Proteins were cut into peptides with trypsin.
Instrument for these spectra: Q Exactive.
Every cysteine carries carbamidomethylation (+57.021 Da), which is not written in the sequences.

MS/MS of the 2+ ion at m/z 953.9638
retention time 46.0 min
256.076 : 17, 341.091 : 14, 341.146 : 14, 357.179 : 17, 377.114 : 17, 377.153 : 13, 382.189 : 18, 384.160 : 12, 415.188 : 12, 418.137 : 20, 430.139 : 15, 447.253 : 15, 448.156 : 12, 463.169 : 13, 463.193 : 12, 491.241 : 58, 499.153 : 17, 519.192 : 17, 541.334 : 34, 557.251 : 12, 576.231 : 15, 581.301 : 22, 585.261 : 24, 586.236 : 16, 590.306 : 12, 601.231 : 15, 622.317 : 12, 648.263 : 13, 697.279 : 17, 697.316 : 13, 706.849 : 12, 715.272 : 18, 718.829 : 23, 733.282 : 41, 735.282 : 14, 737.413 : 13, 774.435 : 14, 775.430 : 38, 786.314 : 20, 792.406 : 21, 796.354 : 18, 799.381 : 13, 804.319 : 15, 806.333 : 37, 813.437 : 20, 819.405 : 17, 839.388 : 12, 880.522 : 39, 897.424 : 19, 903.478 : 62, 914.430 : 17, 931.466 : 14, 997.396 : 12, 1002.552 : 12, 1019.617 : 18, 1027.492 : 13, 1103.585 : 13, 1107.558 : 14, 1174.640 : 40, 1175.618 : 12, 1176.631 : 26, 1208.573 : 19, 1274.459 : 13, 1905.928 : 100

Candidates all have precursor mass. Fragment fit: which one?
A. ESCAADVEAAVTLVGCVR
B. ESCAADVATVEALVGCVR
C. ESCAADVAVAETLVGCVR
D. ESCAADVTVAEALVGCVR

B, ESCAADVATVEALVGCVR. Matches among the b and y ions: 7 for A, 12 for B, 9 for C and 9 for D.

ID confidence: highly likely, 90%
Annotation: internal-AADV = 357.18, b3 = 377.11, b4-H2O = 430.14, b4 = 448.16, y4 = 491.24, b5 = 519.19, y5 = 590.31, b7-H2O = 715.27, b7 = 733.28, y7 = 774.44, b8-H2O = 786.31, b8 = 804.32, y8 = 903.48, y9 = 1002.55, y10 = 1103.59, y11 = 1174.64